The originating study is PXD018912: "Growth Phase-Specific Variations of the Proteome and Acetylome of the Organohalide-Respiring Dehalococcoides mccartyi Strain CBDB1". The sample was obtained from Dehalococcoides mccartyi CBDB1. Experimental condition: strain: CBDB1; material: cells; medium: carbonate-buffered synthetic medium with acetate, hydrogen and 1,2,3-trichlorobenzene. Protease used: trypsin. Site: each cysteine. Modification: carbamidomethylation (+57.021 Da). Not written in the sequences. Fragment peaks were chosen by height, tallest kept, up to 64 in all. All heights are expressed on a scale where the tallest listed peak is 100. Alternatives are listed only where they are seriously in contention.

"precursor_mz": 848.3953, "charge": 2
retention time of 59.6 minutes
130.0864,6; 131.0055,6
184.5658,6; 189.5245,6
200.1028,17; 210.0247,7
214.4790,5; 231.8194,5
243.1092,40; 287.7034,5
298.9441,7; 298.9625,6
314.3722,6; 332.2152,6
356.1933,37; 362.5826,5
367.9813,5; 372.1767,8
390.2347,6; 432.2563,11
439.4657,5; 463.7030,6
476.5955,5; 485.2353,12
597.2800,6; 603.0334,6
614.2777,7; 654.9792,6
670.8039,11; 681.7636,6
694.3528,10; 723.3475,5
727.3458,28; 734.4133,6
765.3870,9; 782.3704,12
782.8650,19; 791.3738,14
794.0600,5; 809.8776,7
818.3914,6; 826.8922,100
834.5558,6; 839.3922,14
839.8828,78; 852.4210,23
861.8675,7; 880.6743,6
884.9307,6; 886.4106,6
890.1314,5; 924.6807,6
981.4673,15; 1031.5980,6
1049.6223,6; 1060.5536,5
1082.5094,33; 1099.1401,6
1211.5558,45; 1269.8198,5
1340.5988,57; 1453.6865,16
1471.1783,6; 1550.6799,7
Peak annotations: precursor-NH3^2+ 839.8828, y11 1340.5988, y10 1211.5558, b2 243.1092, b3 356.1933, y9 1082.5094, y12^2+ 727.3458, y7 852.4210, y13-NH3^2+ 782.8650, y12 1453.6865, y8 981.4673, precursor-H2O^2+ 839.3922, y13^2+ 791.3738, b4 485.2353, y13-H2O^2+ 782.3704, y11^2+ 670.8039, y3 432.2563, y5 694.3528, y6 765.3870, internal-IEE 372.1767, b5 614.2777, y1-NH3 130.0864, y10-H2O^2+ 597.2800
Candidates:
1. (+43.01)-AQIEETESAFDREK	good, 90%
Mods: carbamylation on the N-terminus
Calculated mass: 1694.7748 Da
Precursor error: +0.8 ppm
Intensity explained: 60%
Bond coverage: 10 of 13
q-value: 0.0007
Protein's organism: Dehalococcoides mccartyi
Order not shown by the fragments: F10-D11, R12-K14